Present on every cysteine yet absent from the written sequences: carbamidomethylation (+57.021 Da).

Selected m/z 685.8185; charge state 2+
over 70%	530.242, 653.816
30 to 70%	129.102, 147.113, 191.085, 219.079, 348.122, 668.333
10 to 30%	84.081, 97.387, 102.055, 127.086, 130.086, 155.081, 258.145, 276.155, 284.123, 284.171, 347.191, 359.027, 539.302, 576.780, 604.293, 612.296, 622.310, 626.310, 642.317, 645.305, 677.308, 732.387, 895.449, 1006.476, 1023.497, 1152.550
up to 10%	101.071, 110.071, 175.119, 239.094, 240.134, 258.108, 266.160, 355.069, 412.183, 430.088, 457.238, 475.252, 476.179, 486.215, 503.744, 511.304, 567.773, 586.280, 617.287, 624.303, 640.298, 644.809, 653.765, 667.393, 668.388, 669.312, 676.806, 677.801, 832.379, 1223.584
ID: M(+15.99)AEQYKEQAEK
Probability: 0.99
Chemical formula: C57H91N15O22S
Share of listed intensity explained: 61%
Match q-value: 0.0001
From protein: Myosin-11 (MYH11, P35749)
Protein positions: 1864-1874
Taxon: Homo sapiens
Precursor neutral mass: 1369.622 Da
Interpreted peaks:
- y1, 147.113
- y2, 276.155
- y3, 347.191
- y4, 475.252
- y5, 604.293
- y6, 732.387
- y7, 895.449
- y9, 1152.550
- y9(2+), 576.780
- y10, 1223.584
- y10(2+), 612.296
- b2, 219.079
- b3, 348.122
- b4, 476.179
- y1-18, 129.102
- y1-17, 130.086
- y2-18, 258.145
- y4-18, 457.238
- y5-18, 586.280
- y8-17, 1006.476
- y8-17(2+), 503.744
- y9-18(2+), 567.773
- b2-64, 155.081
- b3-64, 284.123
- b4-64, 412.183
- b7-64, 832.379
- a2, 191.085
- p-64(2+), 653.816
- p-18(2+), 676.806
- p-17(2+), 677.308
- internal EQ, 258.108
- imm. K-17, 84.081
- imm. Q, 101.071
- imm. E, 102.055

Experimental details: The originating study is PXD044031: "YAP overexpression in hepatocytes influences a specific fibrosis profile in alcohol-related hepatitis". Sample origin: Homo sapiens. Sample conditions: material: liver tissue; extract: insoluble fraction (RIPA pellet re-extraction). Protease used: trypsin. Recorded with HCD fragmentation (instrument: Q Exactive Plus).